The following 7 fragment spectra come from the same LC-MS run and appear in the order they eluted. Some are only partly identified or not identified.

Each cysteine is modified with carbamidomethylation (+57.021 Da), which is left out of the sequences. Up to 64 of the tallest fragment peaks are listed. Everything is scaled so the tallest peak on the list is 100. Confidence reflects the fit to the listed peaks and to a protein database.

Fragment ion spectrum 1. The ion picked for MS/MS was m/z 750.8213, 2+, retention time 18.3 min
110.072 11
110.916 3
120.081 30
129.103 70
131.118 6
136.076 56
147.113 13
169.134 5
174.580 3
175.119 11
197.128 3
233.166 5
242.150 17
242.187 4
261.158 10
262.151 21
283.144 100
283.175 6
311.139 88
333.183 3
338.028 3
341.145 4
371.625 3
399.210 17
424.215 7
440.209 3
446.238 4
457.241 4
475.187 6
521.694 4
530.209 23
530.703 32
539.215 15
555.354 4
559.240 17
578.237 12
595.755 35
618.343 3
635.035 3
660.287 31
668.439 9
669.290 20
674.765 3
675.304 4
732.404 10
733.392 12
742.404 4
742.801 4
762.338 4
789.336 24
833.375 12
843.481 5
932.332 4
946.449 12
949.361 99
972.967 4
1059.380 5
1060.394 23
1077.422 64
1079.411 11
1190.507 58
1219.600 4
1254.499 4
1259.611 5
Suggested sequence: YFLQCETCHSR - 0.99
Source protein: Eukaryotic translation initiation factor 2 subunit 2 (EIF2S2, P20042) | Observed mass: 1499.628 Da | Order taken from the database: none
Annotation: Imm-H 110.072 | Imm-F 120.081 | Imm-Y 136.076 | y1 175.119 | FL-CO internal 233.166 | LQ internal 242.150 | FL internal 261.158 | y2 262.151 | a2 283.144 | b2 311.139 | y3 399.210 | y7 2+ 475.187 | y8-H2O 2+ 530.209 | y8-NH3 2+ 530.703 | y8 2+ 539.215 | y4 559.240 | y9 2+ 595.755 | y5 660.287 | y10 2+ 669.290 | y6 789.336 | y7-NH3 932.332 | y7 949.361 | y8-NH3 1060.394 | y8 1077.422 | y9 1190.507

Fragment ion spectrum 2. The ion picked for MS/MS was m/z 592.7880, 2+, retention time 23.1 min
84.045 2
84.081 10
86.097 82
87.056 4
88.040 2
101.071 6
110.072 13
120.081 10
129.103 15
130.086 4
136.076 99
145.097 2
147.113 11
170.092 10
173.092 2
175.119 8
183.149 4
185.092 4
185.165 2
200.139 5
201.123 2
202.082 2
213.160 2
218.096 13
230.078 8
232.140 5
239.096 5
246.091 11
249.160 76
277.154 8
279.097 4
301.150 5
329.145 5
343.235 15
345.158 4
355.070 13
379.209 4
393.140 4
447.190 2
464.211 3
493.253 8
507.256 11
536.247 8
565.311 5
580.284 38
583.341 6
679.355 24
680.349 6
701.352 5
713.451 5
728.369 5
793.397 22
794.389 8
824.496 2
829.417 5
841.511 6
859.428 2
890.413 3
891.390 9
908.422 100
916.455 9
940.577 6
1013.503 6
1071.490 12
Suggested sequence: LYN(deam)NVSNFGR - 0.95
Source protein: Clathrin heavy chain 1 (CLTC, Q00610) | Observed mass: 1183.561 Da | Order taken from the database: none
Annotation: Imm-L/I 86.097 | Imm-N 87.056 | Imm-F 120.081 | Imm-Y 136.076 | y1 175.119 | SN internal 202.082 | N(deam)N internal 230.078 | y2 232.140 | a2 249.160 | b2 277.154 | YN(deam) internal 279.097 | NVS internal 301.150 | N(deam)NV internal 329.145 | y3 379.209 | YN(deam)N internal 393.140 | y4 493.253 | y9 2+ 536.247 | y5 580.284 | y6 679.355 | y7 793.397 | y8-H2O 890.413 | y8-NH3 891.390 | y8 908.422 | y9 1071.490

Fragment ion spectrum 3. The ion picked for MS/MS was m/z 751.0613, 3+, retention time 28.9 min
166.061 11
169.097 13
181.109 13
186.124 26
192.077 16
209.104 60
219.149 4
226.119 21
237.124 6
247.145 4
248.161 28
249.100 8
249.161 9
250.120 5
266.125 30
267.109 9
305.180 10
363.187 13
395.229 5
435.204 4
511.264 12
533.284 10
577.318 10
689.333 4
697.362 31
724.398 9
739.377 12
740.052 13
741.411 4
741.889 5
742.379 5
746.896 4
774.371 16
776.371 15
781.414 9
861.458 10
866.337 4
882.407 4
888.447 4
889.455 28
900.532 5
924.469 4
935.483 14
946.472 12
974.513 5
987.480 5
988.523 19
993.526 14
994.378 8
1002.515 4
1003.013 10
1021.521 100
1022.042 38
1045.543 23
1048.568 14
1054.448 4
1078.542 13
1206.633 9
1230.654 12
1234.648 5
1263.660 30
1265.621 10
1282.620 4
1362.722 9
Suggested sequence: AHGPGLEGGLVGKPAEFTIDTKG - 0.90
Source protein: Filamin-B (FLNB, O75369) | Observed mass: 2250.162 Da | Order taken from the database: A1-H2, P4-L6, E7-G9, P14-E16, F17-D20, T21-G23
Annotation: a2 181.109 | y2-H2O 186.124 | b2 209.104 | b3 266.125 | y3 305.180 | b6 533.284 | b9 776.371 | y7 781.414 | a10 861.458 | b10 889.455 | b11 988.523 | y20 2+ 993.526 | y21 2+ 1022.042 | b12 1045.543 | y10 1078.542 | y11 1206.633 | y12 1263.660 | y13 1362.722

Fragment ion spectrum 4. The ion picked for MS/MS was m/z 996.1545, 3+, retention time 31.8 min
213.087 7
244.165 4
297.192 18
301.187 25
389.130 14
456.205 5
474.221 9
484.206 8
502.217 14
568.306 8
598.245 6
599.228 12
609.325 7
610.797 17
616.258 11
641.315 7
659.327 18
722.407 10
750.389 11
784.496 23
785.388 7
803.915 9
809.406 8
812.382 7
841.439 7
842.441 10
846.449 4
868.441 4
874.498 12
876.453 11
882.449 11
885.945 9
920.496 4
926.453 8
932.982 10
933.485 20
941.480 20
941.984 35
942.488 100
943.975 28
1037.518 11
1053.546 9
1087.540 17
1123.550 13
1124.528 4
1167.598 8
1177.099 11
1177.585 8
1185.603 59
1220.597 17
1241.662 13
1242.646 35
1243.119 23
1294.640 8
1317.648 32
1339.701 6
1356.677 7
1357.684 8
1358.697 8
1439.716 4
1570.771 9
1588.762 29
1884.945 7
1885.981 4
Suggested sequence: GTDDLNPVTSTPAKPSSPPPEFSFNTPGK via the M+1 peak - 0.90
Source protein: Zinc transporter 6 (SLC30A6, Q6NXT4) | Observed mass: 2985.442 Da (M+1 peak) | Order taken from the database: G1-D3, P7-V8, T9-T11, P12-K14, P15-S17, P20-F22, S23-T26, P27-K29
Annotation: PAK internal 297.192 | y3 301.187 | b4 389.130 | a5 474.221 | b5-H2O 484.206 | b5 502.217 | PAKPSS internal 568.306 | b6-H2O 598.245 | b6-NH3 599.228 | y11 2+ 610.797 | b6 616.258 | y12 2+ 659.327 | y7 750.389 | b8 812.382 | y17-NH3 2+ 885.945 | y21 2+ 1087.540 | y10 1123.550 | y23-NH3 2+ 1177.099 | y23 2+ 1185.603 | y11 1220.597 | y12 1317.648 | y26 2+ 1356.677 | y15-H2O 1570.771 | y15 1588.762 | y18 1884.945

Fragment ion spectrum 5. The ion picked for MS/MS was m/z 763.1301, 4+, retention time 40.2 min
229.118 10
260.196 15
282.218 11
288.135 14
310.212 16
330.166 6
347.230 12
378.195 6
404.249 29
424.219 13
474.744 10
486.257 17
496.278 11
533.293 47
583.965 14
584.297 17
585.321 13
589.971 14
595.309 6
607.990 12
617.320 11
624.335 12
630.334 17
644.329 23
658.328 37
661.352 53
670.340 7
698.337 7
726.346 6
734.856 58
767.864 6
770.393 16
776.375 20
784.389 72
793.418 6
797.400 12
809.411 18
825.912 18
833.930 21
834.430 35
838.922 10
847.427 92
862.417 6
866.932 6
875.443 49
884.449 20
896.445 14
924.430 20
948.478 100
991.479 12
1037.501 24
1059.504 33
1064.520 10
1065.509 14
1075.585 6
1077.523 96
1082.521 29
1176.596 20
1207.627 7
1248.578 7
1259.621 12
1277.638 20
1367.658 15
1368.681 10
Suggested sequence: (ac)-M(ox)LLADQGQSWKEEVVTVETWQEGSLK - 0.85
Source protein: Glutathione S-transferase P (GSTP1, P09211) | Observed mass: 3048.491 Da | Order taken from the database: M1-V15, L25-K26
Annotation: EV internal 229.118 | y2 260.196 | TW internal 288.135 | TVE internal 330.166 | y3 347.230 | y4 404.249 | y7 2+ 424.219 | y8 2+ 474.744 | KEEV internal 486.257 | y5 533.293 | y6-NH3 644.329 | y6 661.352 | y7 847.427 | y8 948.478 | y9-H2O 1059.504 | y9 1077.523 | y10 1176.596 | y11-H2O 1259.621 | y11 1277.638

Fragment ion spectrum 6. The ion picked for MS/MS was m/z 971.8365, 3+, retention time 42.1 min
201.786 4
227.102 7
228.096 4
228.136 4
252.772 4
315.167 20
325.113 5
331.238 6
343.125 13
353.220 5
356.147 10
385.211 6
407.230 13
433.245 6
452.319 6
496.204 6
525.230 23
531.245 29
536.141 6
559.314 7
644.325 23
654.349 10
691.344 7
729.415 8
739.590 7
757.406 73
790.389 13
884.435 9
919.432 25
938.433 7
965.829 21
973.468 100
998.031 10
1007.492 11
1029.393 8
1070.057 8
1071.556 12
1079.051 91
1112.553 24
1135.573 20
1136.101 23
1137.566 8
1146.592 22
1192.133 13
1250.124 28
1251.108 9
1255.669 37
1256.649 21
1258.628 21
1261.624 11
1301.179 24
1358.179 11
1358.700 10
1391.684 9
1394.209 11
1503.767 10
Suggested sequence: KADTDLLPEEIGKLEDKVECANNALK - 0.90
Source protein: Sorting nexin-7 (SNX7, Q9UNH6) | Observed mass: 2912.488 Da | Order taken from the database: K1-D3, T4-D5, P8-E10, I11-K13, L14-E15, K17-V18, C20-A21, A24-K26
Annotation: PE internal 227.102 | b3 315.167 | y3 331.238 | PEE internal 356.147 | b5 531.245 | y5 559.314 | b6 644.325 | PEEIGK internal 654.349 | a7 729.415 | b7 757.406 | y7 790.389 | y8 919.432 | p-H2O 3+ 965.829 | b18 2+ 998.031 | y19-H2O 2+ 1070.057 | y19 2+ 1079.051 | b10 1112.553 | y20 2+ 1135.573 | y10 1146.592 | y21 2+ 1192.133 | y11 1261.624 | y13 1503.767

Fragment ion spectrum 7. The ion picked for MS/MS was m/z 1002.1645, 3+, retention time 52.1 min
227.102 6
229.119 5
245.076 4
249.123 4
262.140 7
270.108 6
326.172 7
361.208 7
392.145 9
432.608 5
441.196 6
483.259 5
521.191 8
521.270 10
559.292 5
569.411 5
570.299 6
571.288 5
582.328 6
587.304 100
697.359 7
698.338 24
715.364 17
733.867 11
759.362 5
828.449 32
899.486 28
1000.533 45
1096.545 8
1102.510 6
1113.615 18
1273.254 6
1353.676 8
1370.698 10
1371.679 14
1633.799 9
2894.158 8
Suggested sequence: ETPFLSNPGTNLVFEDEITALQPEVDK via the M+1 peak - 0.35; alternatively ETPFLSNPGTN(deam)LVFEDEITALQPEVDK - 0.25; alternatively ETPFLSN(deam)PGTNLVFEDEITALQPEVDK - 0.25
Source protein: 5'-nucleotidase (NT5E, P21589) | Observed mass: 3003.472 Da (M+1 peak)
Annotation, assuming the first: PE internal 227.102 | EV internal 229.119 | ED internal 245.076 | y2 262.140 | PEV internal 326.172 | y3 361.208 | FED internal 392.145 | PEVD internal 441.196 | PGTNL internal 483.259 | FEDE internal 521.191 | PFLSN internal 559.292 | b5-H2O 570.299 | PGTNLV internal 582.328 | y5 587.304 | y6-H2O 697.359 | y6-NH3 698.338 | y6 715.364 | y7 828.449 | y8 899.486 | y9 1000.533 | y10 1113.615 | b13-NH3 1353.676 | b13 1370.698 | y14 1633.799

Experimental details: Derived from Homo sapiens. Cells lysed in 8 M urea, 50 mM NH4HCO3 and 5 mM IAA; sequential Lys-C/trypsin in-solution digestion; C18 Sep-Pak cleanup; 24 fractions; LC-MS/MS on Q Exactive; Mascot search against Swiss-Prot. Sample conditions: run type: fraction series; strain: MHCC97H; material: cells; health: hepatocellular carcinoma; method: Q Exactive, data-dependent LC-MS/MS; fraction: fraction 5. Fragmentation was carried out by HCD.